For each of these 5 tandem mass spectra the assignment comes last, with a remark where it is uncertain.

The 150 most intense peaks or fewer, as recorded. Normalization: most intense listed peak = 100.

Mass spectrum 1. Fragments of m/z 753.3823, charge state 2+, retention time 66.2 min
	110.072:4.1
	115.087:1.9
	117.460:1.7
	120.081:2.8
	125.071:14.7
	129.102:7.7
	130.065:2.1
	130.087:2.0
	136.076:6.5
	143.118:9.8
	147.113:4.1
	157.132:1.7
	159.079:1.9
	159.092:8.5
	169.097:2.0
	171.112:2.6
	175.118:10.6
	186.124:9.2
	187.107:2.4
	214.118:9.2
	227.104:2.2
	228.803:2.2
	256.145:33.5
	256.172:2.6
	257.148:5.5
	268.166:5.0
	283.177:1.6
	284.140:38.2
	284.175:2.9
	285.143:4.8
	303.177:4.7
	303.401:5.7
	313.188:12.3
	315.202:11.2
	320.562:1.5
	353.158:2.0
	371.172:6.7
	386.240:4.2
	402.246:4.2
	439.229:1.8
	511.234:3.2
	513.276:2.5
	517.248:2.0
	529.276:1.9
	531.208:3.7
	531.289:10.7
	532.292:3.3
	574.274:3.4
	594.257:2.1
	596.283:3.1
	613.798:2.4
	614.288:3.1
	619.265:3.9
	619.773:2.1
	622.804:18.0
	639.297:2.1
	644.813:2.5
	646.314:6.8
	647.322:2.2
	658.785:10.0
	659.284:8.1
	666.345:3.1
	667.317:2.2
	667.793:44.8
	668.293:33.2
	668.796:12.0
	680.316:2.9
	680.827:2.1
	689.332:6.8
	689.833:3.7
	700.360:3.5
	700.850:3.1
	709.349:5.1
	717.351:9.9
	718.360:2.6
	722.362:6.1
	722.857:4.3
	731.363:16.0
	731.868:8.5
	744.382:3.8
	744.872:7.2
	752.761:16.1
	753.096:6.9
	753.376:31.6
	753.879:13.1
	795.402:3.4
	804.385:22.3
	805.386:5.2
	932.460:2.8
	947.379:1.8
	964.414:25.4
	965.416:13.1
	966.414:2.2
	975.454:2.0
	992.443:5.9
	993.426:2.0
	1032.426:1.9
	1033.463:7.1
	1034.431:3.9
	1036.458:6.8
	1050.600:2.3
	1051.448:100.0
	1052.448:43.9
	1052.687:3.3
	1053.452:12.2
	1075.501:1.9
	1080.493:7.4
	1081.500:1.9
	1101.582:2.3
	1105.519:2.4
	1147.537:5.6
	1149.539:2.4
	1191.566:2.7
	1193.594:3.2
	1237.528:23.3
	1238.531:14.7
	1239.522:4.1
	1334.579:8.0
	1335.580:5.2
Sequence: NVVLPTETEVAPAK with a calcium ion in place of two protons (+37.947 Da) (unlocalised) (confidence 0.40)
Labelled peaks: y1-H2O at 129.102; y1-NH3 at 130.087; y1 at 147.113; a2 at 186.124; b2 at 214.118; b3 at 313.188; y3 at 315.202; y4 at 386.240; parent-H2O²⁺ at 744.382; parent-NH3²⁺ at 744.872; parent²⁺ at 753.376; parent²⁺ 13C at 753.879; y10 at 1080.493; y10 13C at 1081.500; b11 at 1191.566

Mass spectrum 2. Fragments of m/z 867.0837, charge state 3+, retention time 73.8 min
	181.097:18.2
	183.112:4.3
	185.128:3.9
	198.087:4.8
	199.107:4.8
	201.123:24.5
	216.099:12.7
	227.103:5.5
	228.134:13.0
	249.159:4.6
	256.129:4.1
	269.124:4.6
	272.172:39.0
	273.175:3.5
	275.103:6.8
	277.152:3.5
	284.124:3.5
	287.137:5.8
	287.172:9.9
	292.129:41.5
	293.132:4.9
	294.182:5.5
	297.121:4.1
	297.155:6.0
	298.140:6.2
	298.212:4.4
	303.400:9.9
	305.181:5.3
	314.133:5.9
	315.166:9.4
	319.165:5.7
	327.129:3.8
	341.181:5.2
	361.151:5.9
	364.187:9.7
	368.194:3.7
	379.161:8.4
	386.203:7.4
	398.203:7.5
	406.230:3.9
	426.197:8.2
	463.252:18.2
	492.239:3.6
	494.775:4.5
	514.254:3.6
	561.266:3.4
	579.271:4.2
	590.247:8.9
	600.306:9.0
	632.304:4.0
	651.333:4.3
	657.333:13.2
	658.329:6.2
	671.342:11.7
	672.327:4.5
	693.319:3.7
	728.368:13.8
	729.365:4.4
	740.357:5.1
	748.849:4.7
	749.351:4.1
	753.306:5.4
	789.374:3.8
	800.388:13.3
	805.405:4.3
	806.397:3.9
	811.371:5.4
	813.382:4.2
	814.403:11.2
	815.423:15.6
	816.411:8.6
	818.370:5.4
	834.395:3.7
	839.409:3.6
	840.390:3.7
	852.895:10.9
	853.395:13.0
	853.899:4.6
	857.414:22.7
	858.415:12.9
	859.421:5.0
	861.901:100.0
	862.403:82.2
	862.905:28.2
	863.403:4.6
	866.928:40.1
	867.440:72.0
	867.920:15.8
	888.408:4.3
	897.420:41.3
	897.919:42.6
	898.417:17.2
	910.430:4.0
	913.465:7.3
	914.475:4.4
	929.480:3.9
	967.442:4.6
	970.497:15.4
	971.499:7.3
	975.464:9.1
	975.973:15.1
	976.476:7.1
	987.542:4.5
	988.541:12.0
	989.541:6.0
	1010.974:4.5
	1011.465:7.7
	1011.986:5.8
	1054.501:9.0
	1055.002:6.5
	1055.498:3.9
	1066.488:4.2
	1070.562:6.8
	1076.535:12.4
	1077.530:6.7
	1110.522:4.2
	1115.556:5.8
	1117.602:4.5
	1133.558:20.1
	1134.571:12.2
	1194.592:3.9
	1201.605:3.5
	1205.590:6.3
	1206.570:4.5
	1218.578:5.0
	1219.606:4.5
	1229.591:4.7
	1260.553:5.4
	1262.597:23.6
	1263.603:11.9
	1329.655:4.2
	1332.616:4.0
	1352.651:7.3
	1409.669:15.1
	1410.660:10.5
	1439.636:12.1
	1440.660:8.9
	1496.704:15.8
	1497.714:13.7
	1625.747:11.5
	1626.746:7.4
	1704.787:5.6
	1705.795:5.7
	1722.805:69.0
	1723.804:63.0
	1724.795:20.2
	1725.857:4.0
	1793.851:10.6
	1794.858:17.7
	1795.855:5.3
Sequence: SLYQSAGVAPESFEYIEAH[+57.0215]GTGTK (confidence 0.70)
Labelled peaks: b2-H2O at 183.112; int(QS-H2O) at 198.087; int(PE-CO) at 199.107; b2 at 201.123; int(QS) at 216.099; int(PE) at 227.103; int(AGV) at 228.134; int(LY-CO) at 249.159; int(QSA-H2O) at 269.124; int(LY) at 277.152; int(QSA) at 287.137; y3-H2O at 287.172; int(YQ) at 292.129; int(YQ) 13C at 293.132; int(APE) at 298.140; y3 at 305.181; int(PES) at 314.133; int(SAGV) at 315.166; int(YQS-H2O) at 361.151; b3 at 364.187; int(YQS) at 379.161; y4 at 406.230; y5 at 463.252; b4 at 492.239; b5-H2O at 561.266; b5 at 579.271; int(PESFE) at 590.247; b6-H2O at 632.304; y6 at 657.333; y7 at 728.368; y13²⁺ at 748.849; y13²⁺ 13C at 749.351; int(PESFEY) at 753.306; b8-NH3 at 789.374; b8 at 806.397; y14²⁺ at 813.382; y8-H2O at 839.409; y8-NH3 at 840.390; y15-H2O²⁺ at 852.895; y15-NH3²⁺ at 853.395; y15-NH3²⁺ 13C at 853.899; y8 at 857.414; y8 13C at 858.415; y8 13C2 at 859.421; y15²⁺ at 861.901; y15²⁺ 13C at 862.403; y15²⁺ 13C2 at 862.905; y15²⁺ 13C3 at 863.403; y16-H2O²⁺ at 888.408; y16²⁺ at 897.420; y16²⁺ 13C at 897.919; y16²⁺ 13C2 at 898.417; y9 at 970.497; y9 13C at 971.499; y18²⁺ at 975.464; y18²⁺ 13C at 975.973; y18²⁺ 13C2 at 976.476; y19²⁺ at 1010.974; y20²⁺ at 1054.501; y20²⁺ 13C at 1055.002; y20²⁺ 13C2 at 1055.498; y10-H2O at 1115.556; y10 at 1133.558; y10 13C at 1134.571; y11 at 1262.597; y11 13C at 1263.603; y12 at 1409.669; y13 at 1496.704; y13 13C at 1497.714; y14 at 1625.747; y14 13C at 1626.746; y15-H2O at 1704.787; y15-H2O 13C at 1705.795; y15 at 1722.805; y15 13C at 1723.804; y15 13C2 at 1724.795; y16 at 1793.851; y16 13C at 1794.858; y16 13C2 at 1795.855

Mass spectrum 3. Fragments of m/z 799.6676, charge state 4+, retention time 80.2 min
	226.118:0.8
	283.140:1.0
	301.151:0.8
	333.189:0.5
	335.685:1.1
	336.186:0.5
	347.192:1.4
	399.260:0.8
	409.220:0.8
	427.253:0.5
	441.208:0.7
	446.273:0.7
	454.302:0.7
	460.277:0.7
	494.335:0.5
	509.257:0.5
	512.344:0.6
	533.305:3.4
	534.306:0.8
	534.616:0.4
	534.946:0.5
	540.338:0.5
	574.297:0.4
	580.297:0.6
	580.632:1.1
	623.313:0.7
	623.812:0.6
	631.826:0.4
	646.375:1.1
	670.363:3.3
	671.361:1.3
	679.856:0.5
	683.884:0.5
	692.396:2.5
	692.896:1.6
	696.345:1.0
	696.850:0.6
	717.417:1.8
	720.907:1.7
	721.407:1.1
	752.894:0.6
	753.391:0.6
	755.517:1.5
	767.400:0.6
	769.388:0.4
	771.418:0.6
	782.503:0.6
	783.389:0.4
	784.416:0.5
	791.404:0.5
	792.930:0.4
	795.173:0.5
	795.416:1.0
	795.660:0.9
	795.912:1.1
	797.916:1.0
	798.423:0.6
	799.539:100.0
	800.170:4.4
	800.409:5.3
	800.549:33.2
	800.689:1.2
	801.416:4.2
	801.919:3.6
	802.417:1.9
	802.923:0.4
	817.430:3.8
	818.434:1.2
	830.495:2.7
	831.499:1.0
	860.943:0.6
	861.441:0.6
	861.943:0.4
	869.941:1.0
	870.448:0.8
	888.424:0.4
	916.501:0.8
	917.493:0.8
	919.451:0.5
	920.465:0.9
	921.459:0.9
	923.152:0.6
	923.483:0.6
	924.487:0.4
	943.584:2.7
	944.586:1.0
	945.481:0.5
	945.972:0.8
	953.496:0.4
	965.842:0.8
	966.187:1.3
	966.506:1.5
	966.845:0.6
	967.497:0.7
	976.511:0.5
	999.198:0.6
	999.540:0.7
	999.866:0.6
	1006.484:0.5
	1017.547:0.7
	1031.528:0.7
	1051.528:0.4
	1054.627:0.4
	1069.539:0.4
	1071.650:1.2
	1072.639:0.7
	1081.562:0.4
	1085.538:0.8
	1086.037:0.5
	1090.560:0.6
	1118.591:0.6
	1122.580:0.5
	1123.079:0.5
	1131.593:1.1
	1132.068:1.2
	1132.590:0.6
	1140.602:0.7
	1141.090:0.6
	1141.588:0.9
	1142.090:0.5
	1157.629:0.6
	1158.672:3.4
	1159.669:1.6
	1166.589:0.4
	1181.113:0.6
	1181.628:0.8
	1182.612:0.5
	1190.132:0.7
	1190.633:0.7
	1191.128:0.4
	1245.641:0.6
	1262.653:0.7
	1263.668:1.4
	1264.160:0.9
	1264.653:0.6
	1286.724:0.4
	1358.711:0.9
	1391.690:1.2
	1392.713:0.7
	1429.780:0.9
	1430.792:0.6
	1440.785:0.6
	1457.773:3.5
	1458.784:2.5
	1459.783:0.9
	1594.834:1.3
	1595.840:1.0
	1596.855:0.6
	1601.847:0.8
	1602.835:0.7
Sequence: NSVQSSERPLFLVHPIEGSTTVFHSLASR (confidence 0.99)
Calculated mass: 3194.6473 Da
Order taken from the database: N1-V3, S5-R8, P9-F11, G18-S19, A27-R29
Labelled peaks: b3-H2O at 283.140; b3 at 301.151; y3 at 333.189; y6²⁺ at 335.685; y6²⁺ 13C at 336.186; y7²⁺ at 409.220; y4 at 446.273; y5 at 533.305; y5 13C at 534.306; y15³⁺ at 534.616; y15³⁺ 13C at 534.946; y16³⁺ at 580.297; y16³⁺ 13C at 580.632; b11²⁺ at 623.313; b11²⁺ 13C at 623.812; y12²⁺ at 631.826; y6 at 670.363; y6 13C at 671.361; b12²⁺ at 679.856; y13²⁺ at 696.345; y13²⁺ 13C at 696.850; y14²⁺ at 752.894; y14²⁺ 13C at 753.391; parent-H2O⁴⁺ at 795.173; parent-NH3⁴⁺ at 795.416; parent-NH3⁴⁺ 13C at 795.660; parent-NH3⁴⁺ 13C2 at 795.912; b14²⁺ at 797.916; b14²⁺ 13C at 798.423; y7 at 817.430; y7 13C at 818.434; y16-H2O²⁺ at 860.943; y16-H2O²⁺ 13C at 861.441; y16-H2O²⁺ 13C2 at 861.943; y16²⁺ at 869.941; y16²⁺ 13C at 870.448; b8 at 888.424; y8 at 916.501; y25³⁺ at 923.152; y25³⁺ 13C at 923.483; y26³⁺ at 965.842; b17²⁺ at 967.497; y9 at 1017.547; y10 at 1118.591; b21-H2O²⁺ at 1131.593; b21-NH3²⁺ at 1132.068; b21²⁺ at 1140.602; b22-H2O²⁺ at 1181.113; b22²⁺ at 1190.132; b22²⁺ 13C at 1190.633; b22²⁺ 13C2 at 1191.128; b11 at 1245.641; y12 at 1262.653; b23²⁺ at 1263.668; b23²⁺ 13C at 1264.160; b23²⁺ 13C2 at 1264.653; b12 at 1358.711; y13 at 1391.690; a13 at 1429.780; a13 13C at 1430.792; b13 at 1457.773; b13 13C at 1458.784; b13 13C2 at 1459.783; b14 at 1594.834; b14 13C at 1595.840; b14 13C2 at 1596.855; y15 at 1601.847

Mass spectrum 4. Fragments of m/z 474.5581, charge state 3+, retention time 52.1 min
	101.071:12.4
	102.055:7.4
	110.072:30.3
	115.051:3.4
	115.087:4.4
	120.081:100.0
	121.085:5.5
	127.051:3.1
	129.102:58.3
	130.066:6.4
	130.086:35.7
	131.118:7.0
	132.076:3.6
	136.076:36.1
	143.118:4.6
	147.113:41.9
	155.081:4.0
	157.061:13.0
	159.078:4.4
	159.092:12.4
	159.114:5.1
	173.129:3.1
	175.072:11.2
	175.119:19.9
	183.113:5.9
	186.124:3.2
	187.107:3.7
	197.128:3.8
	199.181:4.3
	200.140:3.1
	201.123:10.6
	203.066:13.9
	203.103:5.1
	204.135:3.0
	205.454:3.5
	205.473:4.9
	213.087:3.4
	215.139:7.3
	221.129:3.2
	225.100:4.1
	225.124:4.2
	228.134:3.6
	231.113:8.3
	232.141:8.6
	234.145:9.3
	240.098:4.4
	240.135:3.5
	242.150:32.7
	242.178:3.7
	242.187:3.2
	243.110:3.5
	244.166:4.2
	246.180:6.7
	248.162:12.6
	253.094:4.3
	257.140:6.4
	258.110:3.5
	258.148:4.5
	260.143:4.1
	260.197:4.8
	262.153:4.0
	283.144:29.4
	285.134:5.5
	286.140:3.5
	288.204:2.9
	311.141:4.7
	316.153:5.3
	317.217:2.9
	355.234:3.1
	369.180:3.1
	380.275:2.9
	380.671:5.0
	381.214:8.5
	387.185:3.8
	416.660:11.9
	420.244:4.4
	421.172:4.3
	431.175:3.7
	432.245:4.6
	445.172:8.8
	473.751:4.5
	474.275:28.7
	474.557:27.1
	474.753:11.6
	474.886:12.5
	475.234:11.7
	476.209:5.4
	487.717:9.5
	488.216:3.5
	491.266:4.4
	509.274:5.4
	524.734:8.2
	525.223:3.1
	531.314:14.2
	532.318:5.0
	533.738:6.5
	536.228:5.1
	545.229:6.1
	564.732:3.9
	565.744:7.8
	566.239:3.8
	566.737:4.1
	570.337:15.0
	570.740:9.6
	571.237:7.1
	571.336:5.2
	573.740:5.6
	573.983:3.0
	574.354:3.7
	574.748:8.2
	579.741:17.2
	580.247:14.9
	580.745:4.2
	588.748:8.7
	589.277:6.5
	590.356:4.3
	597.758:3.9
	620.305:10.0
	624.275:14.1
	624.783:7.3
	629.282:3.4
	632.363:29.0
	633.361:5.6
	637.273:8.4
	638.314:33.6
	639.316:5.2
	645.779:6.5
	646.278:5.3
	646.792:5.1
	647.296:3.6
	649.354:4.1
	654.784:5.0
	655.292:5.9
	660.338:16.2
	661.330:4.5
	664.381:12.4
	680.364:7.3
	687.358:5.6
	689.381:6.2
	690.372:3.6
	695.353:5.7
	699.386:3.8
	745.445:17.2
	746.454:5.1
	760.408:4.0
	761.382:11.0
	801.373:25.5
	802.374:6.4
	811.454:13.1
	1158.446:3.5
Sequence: LNQPPEDGISSVK with a calcium ion in place of two protons (+37.947 Da); the site is not settled (confidence 0.40)
Labelled peaks: imm(Q) at 101.071; y1-H2O at 129.102; y1-NH3 at 130.086; y1 at 147.113; a2 at 200.140; b2 at 228.134; y2 at 246.180; y4 at 420.244; parent³⁺ at 474.557; y9-H2O²⁺ at 476.209; y10-H2O²⁺ at 524.734; y10-NH3²⁺ at 525.223; y10²⁺ at 533.738; y6 at 590.356; y11²⁺ at 597.758; y12-H2O²⁺ at 645.779; y12-H2O²⁺ 13C at 646.278; y12²⁺ at 654.784; y7-H2O at 687.358

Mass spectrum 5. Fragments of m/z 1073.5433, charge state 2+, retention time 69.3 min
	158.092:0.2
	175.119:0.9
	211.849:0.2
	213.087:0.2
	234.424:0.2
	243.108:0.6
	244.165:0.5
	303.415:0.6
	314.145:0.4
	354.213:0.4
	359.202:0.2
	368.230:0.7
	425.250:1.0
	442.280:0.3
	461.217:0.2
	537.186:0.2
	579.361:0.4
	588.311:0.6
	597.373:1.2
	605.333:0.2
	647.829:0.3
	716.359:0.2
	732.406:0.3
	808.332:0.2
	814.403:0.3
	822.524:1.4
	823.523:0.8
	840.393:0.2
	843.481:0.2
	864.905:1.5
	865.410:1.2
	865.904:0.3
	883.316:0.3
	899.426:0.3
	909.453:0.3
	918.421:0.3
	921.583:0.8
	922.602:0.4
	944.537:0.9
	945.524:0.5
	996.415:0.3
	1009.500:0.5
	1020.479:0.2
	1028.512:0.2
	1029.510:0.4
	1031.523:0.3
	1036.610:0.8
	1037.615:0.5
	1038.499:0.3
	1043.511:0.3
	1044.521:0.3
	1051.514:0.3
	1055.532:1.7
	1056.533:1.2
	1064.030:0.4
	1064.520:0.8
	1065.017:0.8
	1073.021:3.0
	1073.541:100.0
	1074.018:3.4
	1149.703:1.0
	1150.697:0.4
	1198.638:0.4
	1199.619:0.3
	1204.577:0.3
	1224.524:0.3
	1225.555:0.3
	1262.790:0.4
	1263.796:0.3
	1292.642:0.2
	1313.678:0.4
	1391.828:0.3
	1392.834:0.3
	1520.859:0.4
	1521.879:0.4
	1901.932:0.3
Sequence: GMSADYEEILDVPKPQKPK isolated at M+1 (confidence 0.90)
Calculated mass: 2144.0824 Da
Order taken from the database: M2-Y6, P13-K14, P15-K17, P18-K19
Labelled peaks: y2 at 244.165; int(KPQ) at 354.213; int(DYEE) at 537.186; int(PKPQK) at 579.361; y5 at 597.373; b15-H2O²⁺ at 814.403; y7 at 822.524; y7 13C at 823.523; b8 at 883.316; y8 at 921.583; b9 at 996.415; y9 at 1036.610; y9 13C at 1037.615; y18²⁺ at 1044.521; parent-H2O²⁺ at 1064.030; parent-NH3²⁺ at 1064.520; parent-NH3²⁺ 13C at 1065.017; y10 at 1149.703; y10 13C at 1150.697; b11 at 1224.524; y11 at 1262.790; y11 13C at 1263.796; y12 at 1391.828; y12 13C at 1392.834; y13 at 1520.859; b17 at 1901.932

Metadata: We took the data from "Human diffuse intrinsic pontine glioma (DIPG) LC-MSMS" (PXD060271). Source organism: Homo sapiens. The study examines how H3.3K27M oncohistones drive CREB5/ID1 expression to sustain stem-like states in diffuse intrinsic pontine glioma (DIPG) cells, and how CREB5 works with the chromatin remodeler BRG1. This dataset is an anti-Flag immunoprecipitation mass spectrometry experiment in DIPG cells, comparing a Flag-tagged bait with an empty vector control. The sample: material: cells; extract: anti-Flag immunoprecipitation. The digesting enzyme was trypsin. Acquisition: HCD on Q Exactive HF.